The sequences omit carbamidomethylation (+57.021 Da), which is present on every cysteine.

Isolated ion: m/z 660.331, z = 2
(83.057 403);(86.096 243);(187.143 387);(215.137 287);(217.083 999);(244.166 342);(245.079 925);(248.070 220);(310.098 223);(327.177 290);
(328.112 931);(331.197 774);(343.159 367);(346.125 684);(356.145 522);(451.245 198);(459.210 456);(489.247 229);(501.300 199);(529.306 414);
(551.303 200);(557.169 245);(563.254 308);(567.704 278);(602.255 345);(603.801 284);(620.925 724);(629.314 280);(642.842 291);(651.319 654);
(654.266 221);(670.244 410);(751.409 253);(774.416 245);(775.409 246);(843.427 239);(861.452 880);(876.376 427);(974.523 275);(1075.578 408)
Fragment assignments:
imm L/I: 86.096
int. TL-CO: 187.143
int. TL: 215.137
a2: 217.083
y2: 244.166
b2: 245.079
int. SC: 248.070
b3-H2O: 328.112
y3: 331.197
b3: 346.125
b4: 459.210
y5: 501.300
precursor-H2O^2: 651.319
y7: 774.416
y8-H2O: 843.427
y8: 861.452
b8: 876.376
y9: 974.523
y10: 1075.578
Best match: DETLSCIGLSPK [very high]
Mods: only the fixed ones | Theoretical neutral mass: 1318.6439 Da | Share of listed intensity explained: 59% | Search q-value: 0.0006 | Order not fixed by the main ion series: D1-E2, C6-I7, P11-K12

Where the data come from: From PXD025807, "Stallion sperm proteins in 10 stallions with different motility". Organism: Equus caballus. Sample details: material: spermatozoa; method: reversed-phase UHPLC, positive ESI, Q-TOF, auto MS/MS, label-free. For digestion, trypsin was used. How were the ions fragmented? By CID.